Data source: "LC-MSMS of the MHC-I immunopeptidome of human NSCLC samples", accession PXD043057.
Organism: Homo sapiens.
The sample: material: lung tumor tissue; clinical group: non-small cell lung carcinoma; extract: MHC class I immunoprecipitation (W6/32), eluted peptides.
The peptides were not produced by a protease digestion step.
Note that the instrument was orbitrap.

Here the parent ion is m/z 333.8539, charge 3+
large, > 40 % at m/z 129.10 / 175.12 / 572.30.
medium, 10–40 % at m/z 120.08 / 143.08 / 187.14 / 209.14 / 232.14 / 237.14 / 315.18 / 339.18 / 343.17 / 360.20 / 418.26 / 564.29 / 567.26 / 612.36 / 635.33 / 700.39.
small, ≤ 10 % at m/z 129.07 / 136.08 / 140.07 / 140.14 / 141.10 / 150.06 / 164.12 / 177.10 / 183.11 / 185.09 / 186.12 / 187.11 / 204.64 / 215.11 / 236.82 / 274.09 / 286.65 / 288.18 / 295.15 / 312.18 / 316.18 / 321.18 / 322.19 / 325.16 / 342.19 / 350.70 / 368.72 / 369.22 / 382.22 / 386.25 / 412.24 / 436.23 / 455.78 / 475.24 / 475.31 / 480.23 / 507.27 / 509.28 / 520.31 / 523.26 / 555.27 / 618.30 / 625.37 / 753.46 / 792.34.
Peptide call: HVKAGFQGR - confident, 99%
Explained intensity: 34%
Cleavages seen: 7 of 8
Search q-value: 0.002
Source protein: TANK-binding kinase 1-binding protein 1 (TBKBP1, A7MCY6)
Residues: 451-459
Species: Homo sapiens
Neutral mass: 998.540 Da
Order taken from the database: H1-V2
Interpreted peaks:
m/z 175.12: y1
m/z 120.08: imm. F
m/z 360.20: y3
m/z 635.33: y6
m/z 232.14: y2
m/z 209.14: a2
m/z 343.17: y3-NH3
m/z 418.26: b4-H2O
m/z 564.29: y5
m/z 237.14: b2
m/z 507.27: y4
m/z 342.19: y3-H2O
m/z 382.22: y7^2
m/z 215.11: y2-NH3
m/z 618.30: y6-NH3